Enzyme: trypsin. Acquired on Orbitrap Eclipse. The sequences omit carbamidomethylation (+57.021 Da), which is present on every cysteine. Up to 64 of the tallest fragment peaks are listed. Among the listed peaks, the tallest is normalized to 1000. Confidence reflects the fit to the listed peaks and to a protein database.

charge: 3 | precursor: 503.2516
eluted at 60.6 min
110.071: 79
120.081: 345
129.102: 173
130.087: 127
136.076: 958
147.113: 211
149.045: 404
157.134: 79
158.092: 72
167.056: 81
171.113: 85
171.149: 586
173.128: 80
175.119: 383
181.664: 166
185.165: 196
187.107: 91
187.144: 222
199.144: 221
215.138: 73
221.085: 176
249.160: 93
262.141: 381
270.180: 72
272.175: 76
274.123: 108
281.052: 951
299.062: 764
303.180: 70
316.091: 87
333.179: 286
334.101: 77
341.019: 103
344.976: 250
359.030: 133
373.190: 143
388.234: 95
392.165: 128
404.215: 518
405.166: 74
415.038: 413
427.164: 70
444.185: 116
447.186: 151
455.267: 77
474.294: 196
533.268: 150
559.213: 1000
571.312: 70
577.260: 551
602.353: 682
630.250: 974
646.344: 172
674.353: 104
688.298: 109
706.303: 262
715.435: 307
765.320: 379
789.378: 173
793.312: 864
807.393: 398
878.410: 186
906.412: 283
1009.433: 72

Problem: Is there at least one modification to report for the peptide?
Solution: None.

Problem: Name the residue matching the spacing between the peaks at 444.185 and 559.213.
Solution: They sit 115.028 apart, and that matches aspartate (D) (residue mass 115.027).

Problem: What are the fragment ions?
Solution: y1 +K = 147.113 | y2 +D = 262.141 | y3 +A = 333.179 | y4 +A = 404.215 | y6 +VV = 602.353 | y7 +L = 715.435 | b4 = 444.185 | b5 +D = 559.213 | b6 +A = 630.250 | b7 +Y = 793.312 | y1-H2O = 129.102 | y1-NH3 = 130.087 | a7 = 765.320 | int(VVA) = 270.180 | imm. Y = 136.076

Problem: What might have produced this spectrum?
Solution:
1. RDGDDAYLVVAADK [high]

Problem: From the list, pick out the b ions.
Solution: b4, b5, b6 and b7.